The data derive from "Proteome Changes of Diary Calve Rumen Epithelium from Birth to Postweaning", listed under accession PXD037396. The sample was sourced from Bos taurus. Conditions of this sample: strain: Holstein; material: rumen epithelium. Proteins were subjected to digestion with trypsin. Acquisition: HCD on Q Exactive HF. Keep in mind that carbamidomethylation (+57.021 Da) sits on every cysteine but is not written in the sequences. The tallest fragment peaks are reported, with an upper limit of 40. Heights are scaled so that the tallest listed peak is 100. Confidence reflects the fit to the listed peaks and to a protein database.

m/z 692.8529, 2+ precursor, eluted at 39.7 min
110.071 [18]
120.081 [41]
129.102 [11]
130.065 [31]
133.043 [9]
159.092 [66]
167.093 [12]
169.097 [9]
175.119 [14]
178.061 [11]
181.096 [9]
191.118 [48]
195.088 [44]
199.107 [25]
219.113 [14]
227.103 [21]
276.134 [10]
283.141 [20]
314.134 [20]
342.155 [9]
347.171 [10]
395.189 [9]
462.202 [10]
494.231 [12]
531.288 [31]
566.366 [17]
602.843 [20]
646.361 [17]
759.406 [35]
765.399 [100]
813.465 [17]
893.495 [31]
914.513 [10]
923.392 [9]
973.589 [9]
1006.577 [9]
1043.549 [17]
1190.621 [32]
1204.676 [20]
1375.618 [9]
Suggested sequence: GHFETPIWIER, 0.99
Modifications: none; Calculated monoisotopic mass: 1383.6935 Da; Backbone bonds with an ion: 5 of 10; Protein: Neutral alpha-glucosidase AB (GANAB, F1N6Y1); Protein positions: 903-913; Order taken from the database: G1-H2, P6-E10
Peak assignments: imm(H) 110.071; imm(F) 120.081; imm(W) 159.092; a2+ 167.093; y1+ 175.119; b2+ 195.088; b3+ 342.155; y6+ 813.465; y7+ 914.513; y8+ 1043.549; y9+ 1190.621